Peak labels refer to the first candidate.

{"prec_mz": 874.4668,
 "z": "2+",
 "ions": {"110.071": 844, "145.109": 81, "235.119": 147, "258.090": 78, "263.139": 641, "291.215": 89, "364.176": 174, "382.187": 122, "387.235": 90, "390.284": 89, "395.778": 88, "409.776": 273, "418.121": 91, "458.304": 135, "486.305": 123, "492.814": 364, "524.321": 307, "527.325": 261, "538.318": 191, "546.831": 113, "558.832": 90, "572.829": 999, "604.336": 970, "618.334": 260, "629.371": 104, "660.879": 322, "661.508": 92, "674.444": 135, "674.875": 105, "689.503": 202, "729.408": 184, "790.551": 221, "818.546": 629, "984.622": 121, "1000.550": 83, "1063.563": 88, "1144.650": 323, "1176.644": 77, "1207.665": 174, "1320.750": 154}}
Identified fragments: y2 = 263.14, b2 = 689.50, b3 = 818.55, b5(2+) = 538.32, b6(2+) = 618.33, b7(2+) = 674.88, y3-18 = 382.19, a2 = 661.51, a3 = 790.55, int(PC(cam)C(cam)) = 418.12, H immonium = 110.07, intact tag = 145.11
Hits: {"(itraq4)-K(itraq4)K(itraq4)EPC(cam)C(cam)LHPF": "99%"}
Modified residues: an iTRAQ 4-plex tag on the N-terminus, an iTRAQ 4-plex tag on K1, an iTRAQ 4-plex tag on K2, carbamidomethylation on C5 and carbamidomethylation on C6; Error: -4.8 ppm; Intensity explained: 36%; Backbone bonds with an ion: 6 of 9; From protein: Sperm-associated antigen 11B (Spag11b, Q3UW43); Position in protein: 104-113; Organism: Mus musculus

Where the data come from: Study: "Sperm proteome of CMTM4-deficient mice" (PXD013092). Sampled organism(s): Mus musculus. Sample details: material: sperm; itraq mix: Cmtm4 knockout and wild type. The proteins underwent trypsin digestion. Acquired on Q Exactive.